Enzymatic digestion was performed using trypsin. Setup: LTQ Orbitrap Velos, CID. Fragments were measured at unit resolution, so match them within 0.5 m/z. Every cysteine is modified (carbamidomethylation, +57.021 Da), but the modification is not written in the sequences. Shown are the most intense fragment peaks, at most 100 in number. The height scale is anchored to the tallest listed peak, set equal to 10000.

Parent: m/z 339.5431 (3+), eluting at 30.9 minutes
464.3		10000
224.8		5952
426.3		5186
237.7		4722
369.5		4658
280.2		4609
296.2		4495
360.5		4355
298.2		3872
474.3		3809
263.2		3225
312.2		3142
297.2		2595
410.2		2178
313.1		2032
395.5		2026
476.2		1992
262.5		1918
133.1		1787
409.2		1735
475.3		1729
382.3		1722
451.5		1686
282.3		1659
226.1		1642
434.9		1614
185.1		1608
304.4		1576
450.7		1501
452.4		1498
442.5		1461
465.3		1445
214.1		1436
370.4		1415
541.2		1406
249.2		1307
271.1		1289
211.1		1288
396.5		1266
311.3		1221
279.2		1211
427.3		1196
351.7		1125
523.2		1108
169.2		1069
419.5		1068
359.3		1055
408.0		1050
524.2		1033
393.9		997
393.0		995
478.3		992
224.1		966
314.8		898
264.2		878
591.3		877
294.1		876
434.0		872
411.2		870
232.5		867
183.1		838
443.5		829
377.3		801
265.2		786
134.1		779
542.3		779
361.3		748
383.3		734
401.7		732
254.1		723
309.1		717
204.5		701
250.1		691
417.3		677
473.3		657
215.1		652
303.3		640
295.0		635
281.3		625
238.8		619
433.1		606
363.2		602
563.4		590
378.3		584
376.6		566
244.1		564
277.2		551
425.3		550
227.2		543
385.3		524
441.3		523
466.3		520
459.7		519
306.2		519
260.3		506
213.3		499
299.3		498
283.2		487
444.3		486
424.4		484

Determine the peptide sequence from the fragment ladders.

The uncharged mass of the precursor at m/z 339.5431 (3+) is 1015.607 Da.

Series: y; read from: C-terminus; start: water plus a proton (19.018):
y? 185.1: +166.1 = residues left unassigned
y? 298.2: +113.1 = L/I
y? 426.3: +128.1 = K/Q
y? 541.2: +114.9 = D
Taking the last y ion from MH+ leaves 475.4 = residues left unassigned

We read the b series from the N-terminus, starting from a proton (1.007):
b? 280.2: +279.2 = residues left unassigned
b? 377.3: +97.1 = P
b? 476.2: +98.9 = V
b? 591.3: +115.1 = D
Last b ion to MH+ minus water: 407.3 = residues left unassigned

That gives (279.2 Da)PVD(K/Q)L(166.1 Da); these steps do not settle the rest. Any L could be I.

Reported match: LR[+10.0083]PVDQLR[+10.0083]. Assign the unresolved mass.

Gap 279.2 -> LR[+10.0083] (279.193)
Gap 166.1 -> R[+10.0083] (166.109)
The whole peptide comes to 1015.604 Da, against 1015.607 measured.

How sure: confident
Marked peaks: y3 = 426.3 | y6++ = 369.5 | b2 = 280.2 | b5++ = 296.2 | b6++ = 360.5 | y2 = 298.2 | b4 = 476.2 | y1 = 185.1 | y4 = 541.2 | y3 isotope = 427.3 | b5 = 591.3 | b3 = 377.3